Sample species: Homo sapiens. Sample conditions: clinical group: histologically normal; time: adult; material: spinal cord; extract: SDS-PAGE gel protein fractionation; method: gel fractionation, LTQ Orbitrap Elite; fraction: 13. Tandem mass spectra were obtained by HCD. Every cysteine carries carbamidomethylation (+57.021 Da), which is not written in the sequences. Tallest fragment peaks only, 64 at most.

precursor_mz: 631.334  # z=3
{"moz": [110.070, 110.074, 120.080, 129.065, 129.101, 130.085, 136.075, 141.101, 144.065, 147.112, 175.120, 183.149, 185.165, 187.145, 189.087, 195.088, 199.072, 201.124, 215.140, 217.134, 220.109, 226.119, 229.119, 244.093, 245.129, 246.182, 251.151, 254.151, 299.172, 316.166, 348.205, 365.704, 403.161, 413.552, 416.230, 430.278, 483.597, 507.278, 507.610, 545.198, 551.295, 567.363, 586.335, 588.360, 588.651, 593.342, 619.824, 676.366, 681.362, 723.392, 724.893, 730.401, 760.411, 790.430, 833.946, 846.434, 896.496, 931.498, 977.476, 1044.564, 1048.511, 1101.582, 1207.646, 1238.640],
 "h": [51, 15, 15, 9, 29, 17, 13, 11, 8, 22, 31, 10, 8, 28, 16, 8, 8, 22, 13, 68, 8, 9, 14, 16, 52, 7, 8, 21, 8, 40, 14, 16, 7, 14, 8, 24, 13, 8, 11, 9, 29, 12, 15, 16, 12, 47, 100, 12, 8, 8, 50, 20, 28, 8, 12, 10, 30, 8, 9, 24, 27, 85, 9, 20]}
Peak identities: {"y1": 175.120, "y4": 430.278, "y5": 593.342, "y6": 730.401, "y6++": 365.704, "y10": 1044.564, "y11": 1101.582, "y11++": 551.295, "y12": 1238.640, "y12++": 619.824, "y13++": 676.366, "y14++": 724.893, "y15++": 760.411, "y16++": 833.946, "y17+++": 588.651, "b2": 129.065, "b3": 226.119, "int(HG)": 195.088, "int(SL)": 201.124, "int(PF-CO)": 217.134, "int(PF)": 245.129, "int(LH)": 251.151, "int(APF)": 316.166, "int(PLH)": 348.205, "H immonium": 110.070, "F immonium": 120.080, "Y immonium": 136.075}
Top candidate: GAPFAPLHGGGSLHYALAR
Chance of being right: 99%
PTMs: none | Calculated monoisotopic mass: 1890.9853 Da | Protein match: Neurofilament heavy polypeptide (NEFH, P12036) | Measured neutral mass: 1890.980 Da